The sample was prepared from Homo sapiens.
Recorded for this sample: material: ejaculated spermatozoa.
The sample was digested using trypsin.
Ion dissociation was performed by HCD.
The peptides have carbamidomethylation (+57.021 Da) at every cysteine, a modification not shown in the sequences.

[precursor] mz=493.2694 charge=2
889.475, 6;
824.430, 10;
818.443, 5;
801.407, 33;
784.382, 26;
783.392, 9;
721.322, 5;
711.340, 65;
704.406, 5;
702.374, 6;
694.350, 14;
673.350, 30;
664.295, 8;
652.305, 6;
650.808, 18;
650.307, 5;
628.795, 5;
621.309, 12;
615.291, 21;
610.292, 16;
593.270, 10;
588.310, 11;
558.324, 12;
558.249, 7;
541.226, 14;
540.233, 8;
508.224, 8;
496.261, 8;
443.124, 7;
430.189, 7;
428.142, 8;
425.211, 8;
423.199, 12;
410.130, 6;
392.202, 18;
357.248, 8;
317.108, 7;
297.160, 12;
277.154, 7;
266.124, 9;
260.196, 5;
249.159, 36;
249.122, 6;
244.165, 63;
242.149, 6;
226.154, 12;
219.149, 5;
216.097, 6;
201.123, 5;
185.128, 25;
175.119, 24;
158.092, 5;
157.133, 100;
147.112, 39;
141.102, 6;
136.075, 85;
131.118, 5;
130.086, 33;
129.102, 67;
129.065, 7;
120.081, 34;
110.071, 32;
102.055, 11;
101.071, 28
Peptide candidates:
  ALQDSNLPK 99%
Formula: C42H72N12O15; Monoisotopic mass: 984.5240 Da; Matched intensity: 45%; Bonds covered: 6 of 8; Taxon: Homo sapiens; Residues whose order the peaks leave open: A1-L2, S5-N6
What each peak is: imm(Q) at 101.071 | y1-H2O at 129.102 | y1-NH3 at 130.086 | y1 at 147.112 | a2 at 157.133 | b2 at 185.128 | y2-H2O at 226.154 | y2 at 244.165 | internal DSN at 317.108 | y3 at 357.248 | y7-H2O++ at 392.202 | internal DSNL at 430.189 | y5 at 558.324 | y6 at 673.350 | y7-H2O at 783.392 | y7-NH3 at 784.382 | y7 at 801.407